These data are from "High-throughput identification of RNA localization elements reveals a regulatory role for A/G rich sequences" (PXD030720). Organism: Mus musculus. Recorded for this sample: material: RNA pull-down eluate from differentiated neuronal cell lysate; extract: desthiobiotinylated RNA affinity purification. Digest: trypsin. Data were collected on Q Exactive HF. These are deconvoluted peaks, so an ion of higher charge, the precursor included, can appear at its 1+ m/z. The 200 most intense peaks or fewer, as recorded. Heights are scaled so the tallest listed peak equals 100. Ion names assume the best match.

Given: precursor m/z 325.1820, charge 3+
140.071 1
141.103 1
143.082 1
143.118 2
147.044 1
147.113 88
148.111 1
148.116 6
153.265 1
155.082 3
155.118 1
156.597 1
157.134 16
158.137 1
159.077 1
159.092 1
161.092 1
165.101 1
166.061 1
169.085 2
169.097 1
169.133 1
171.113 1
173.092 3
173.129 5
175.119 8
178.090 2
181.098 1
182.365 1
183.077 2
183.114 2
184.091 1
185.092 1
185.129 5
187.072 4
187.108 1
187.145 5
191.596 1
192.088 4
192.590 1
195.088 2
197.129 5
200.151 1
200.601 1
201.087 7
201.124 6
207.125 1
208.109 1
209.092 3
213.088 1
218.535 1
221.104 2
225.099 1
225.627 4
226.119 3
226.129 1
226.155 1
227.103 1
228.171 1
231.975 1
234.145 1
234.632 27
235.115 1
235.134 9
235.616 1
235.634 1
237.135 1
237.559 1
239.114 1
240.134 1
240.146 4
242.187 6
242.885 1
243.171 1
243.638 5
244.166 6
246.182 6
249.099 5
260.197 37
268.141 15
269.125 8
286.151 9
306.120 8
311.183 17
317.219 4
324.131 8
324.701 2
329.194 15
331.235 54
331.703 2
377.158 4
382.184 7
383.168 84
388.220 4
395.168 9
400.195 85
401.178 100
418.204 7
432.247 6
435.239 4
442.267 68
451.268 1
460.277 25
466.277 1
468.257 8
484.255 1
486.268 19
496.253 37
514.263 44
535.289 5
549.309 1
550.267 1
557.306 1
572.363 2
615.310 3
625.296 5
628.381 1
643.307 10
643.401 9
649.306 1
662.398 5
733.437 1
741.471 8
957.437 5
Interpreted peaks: 147.113 is y1, 260.197 is y2, 331.235 is y3, 460.277 is y4, 286.151 is b2, 401.178 is b3, 514.263 is b4, 643.307 is b5, 242.187 is y2-H2O, 243.171 is y2-NH3, 442.267 is y4-H2O, 268.141 is b2-H2O, 269.125 is b2-NH3, 383.168 is b3-H2O, 192.088 is b3-H2O²⁺, 496.253 is b4-H2O, 625.296 is b5-H2O, 486.268 is a4, 615.310 is a5, 157.134 is int(AL-CO), 173.092 is int(EA-CO), 183.077 is int(EA-H2O), 185.129 is int(AL), 201.087 is int(EA), 148.116 is y1 iso1, 158.137 is int(AL-CO) iso1, 192.590 is b3-H2O²⁺ iso1
Candidate: ERDIEALK (prob. 0.99)
Modifications: none | Formula: C41H72N12O15 | Bonds covered: 6 of 7 | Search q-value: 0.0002 | Protein match: Cytoskeleton-associated protein 4 (Ckap4, Q8BMK4) | Measured neutral mass: 972.524 Da | Order not shown by the fragments: E1-R2